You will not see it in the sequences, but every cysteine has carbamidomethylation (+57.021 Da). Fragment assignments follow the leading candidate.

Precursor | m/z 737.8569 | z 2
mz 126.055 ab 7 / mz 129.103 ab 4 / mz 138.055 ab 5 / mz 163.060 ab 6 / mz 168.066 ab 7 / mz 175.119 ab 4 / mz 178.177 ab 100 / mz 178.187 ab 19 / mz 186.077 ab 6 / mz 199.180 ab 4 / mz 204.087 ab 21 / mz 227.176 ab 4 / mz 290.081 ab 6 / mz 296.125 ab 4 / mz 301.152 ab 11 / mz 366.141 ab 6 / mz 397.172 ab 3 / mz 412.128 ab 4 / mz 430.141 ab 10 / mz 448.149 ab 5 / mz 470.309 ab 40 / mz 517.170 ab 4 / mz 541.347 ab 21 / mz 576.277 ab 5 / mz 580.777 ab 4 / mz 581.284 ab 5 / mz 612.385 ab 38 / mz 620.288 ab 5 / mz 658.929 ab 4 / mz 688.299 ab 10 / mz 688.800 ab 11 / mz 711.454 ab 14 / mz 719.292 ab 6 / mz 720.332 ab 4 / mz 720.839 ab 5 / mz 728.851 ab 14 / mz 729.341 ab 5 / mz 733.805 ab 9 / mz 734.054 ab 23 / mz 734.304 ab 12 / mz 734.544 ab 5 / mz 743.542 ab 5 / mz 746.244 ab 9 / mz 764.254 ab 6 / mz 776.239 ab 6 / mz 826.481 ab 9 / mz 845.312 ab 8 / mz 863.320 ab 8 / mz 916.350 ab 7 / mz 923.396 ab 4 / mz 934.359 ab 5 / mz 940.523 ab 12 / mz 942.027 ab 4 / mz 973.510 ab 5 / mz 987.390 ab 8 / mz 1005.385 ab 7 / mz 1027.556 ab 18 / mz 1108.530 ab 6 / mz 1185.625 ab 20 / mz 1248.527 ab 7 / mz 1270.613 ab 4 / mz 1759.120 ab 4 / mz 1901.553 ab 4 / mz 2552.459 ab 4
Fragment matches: 175.119 y1, 290.081 b2, 430.141 b4-H2O, 448.149 b4, 470.309 y4, 517.170 b5-H2O, 541.347 y5, 612.385 y6, 711.454 y7, 728.851 precursor-H2O^2, 729.341 precursor-NH3^2, 746.244 b7-H2O, 764.254 b7, 826.481 y8, 845.312 b8-H2O, 863.320 b8, 916.350 b9-H2O, 934.359 b9, 940.523 y9, 987.390 b10-H2O, 1027.556 y10, 1185.625 y12
Shortlist:
  ECSASNDVAAPVVR: 0.99
Mods: only the fixed ones
Precursor mass error: +7.5 ppm
Peptide ends: one end was not made by the enzyme

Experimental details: The sample: organism: Mus musculus; material: brain; treatment: fucosidase. Enzyme: trypsin. Fragmentation was carried out by HCD, with Orbitrap Fusion Lumos as the instrument.